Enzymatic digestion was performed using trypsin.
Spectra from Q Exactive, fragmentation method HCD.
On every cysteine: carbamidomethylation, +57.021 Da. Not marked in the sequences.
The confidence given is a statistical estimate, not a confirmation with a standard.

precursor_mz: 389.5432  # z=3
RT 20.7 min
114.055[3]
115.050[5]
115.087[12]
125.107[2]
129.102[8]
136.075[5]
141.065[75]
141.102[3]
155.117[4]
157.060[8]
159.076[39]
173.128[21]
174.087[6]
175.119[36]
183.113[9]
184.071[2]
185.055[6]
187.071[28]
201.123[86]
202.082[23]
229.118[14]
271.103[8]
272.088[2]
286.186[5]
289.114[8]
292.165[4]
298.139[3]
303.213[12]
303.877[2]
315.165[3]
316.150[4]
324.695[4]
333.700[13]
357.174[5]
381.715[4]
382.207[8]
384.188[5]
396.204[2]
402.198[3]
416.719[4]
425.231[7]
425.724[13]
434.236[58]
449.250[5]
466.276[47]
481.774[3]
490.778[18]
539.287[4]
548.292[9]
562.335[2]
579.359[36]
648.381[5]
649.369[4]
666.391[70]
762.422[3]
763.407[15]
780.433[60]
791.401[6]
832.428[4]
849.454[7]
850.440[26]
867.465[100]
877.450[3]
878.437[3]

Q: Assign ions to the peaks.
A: y1 at 175.119 | y2 at 303.213 | y3 at 466.276 | y4 at 579.359 | y5 at 666.391 | y5(2+) at 333.700 | y6 at 780.433 | y7 at 867.465 | y7(2+) at 434.236 | y8(2+) at 490.778 | y9(2+) at 548.292 | b2 at 187.071 | y2-NH3 at 286.186 | y3-NH3 at 449.250 | y4-NH3 at 562.335 | y5-H2O at 648.381 | y5-NH3 at 649.369 | y5-H2O(2+) at 324.695 | y6-H2O at 762.422 | y6-NH3 at 763.407 | y6-H2O(2+) at 381.715 | y6-NH3(2+) at 382.207 | y7-H2O at 849.454 | y7-NH3 at 850.440 | y7-H2O(2+) at 425.231 | y7-NH3(2+) at 425.724 | y8-H2O(2+) at 481.774 | y9-H2O(2+) at 539.287 | a2 at 159.076 | LS-CO internal at 173.128 | SN-CO internal at 174.087 | LS-H2O internal at 183.113 | SN-H2O internal at 184.071 | LS internal at 201.123 | SN internal at 202.082 | DL internal at 229.118 | SNS-H2O internal at 271.103 | SNS internal at 289.114 | YK internal at 292.165 | DLS-H2O internal at 298.139 | LSN internal at 315.165 | DLS internal at 316.150 | LSNS internal at 402.198 | Imm-Y at 136.075

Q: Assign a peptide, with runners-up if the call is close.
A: ADLSNSLYKR
Assignment confidence: 99%

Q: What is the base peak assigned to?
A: Assignment for m/z 867.465: y7, i.e. the last 7 residues (SNSLYKR), charge 1+.

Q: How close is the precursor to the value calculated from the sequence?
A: Theoretical m/z 389.5437; mass error -1.2 ppm.

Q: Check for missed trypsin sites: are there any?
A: Yes, 1: after K9.

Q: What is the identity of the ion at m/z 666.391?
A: m/z 666.391 is labelled y5, which refers to the last 5 residues (SLYKR), charge 1+.